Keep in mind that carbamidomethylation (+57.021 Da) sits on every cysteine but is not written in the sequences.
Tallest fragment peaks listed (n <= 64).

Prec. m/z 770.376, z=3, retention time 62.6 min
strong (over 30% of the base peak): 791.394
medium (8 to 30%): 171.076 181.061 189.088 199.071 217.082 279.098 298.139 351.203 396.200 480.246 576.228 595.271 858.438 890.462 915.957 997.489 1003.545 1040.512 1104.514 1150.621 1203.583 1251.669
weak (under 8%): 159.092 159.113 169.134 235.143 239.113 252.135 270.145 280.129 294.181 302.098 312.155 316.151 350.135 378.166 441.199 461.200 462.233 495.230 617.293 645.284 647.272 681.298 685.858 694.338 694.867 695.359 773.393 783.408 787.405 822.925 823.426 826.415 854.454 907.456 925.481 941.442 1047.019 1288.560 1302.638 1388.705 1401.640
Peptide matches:
* ESVYDAAGQHTFLVPVDEGFK, probability 0.99
Modified residues: none
Theoretical neutral mass: 2308.1012 Da
Matched intensity: 76%
Bond coverage: 17 of 20
Precursor neutral mass: 2308.106 Da
Assignments:
| m/z | ion |
|---|---|
| 189.088 | a2 |
| 199.071 | b2-H2O |
| 217.082 | b2 |
| 239.113 | int HT |
| 279.098 | int YD |
| 294.181 | y2 |
| 298.139 | y5 2+ |
| 302.098 | int DEG |
| 312.155 | int PVD |
| 316.151 | b3 |
| 350.135 | int YDA |
| 351.203 | y3 |
| 378.166 | int VYD |
| 396.200 | y7 2+ |
| 441.199 | int PVDE |
| 461.200 | b4-H2O |
| 462.233 | y4-H2O |
| 480.246 | y4 |
| 576.228 | b5-H2O |
| 595.271 | y5 |
| 645.284 | b12-NH3 2+ |
| 647.272 | b6-H2O |
| 685.858 | y12-H2O 2+ |
| 694.338 | y6 |
| 694.867 | y12 2+ |
| 773.393 | y7-H2O |
| 787.405 | y14 2+ |
| 791.394 | y7 |
| 822.925 | y15 2+ |
| 823.426 | y15 2+ M+1 |
| 858.438 | y16 2+ |
| 890.462 | y8 |
| 915.957 | y17 2+ |
| 997.489 | y18 2+ |
| 1003.545 | y9 |
| 1047.019 | y19 2+ |
| 1150.621 | y10 |
| 1251.669 | y11 |
| 1288.560 | b12-H2O |
| 1401.640 | b13-H2O |

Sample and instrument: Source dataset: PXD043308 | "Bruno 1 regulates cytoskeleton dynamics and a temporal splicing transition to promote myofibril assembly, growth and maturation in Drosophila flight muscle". Organism of origin: Drosophila melanogaster. Digestion enzyme: trypsin. The fragmentation method was HCD, and the measurements were made on Q Exactive HF.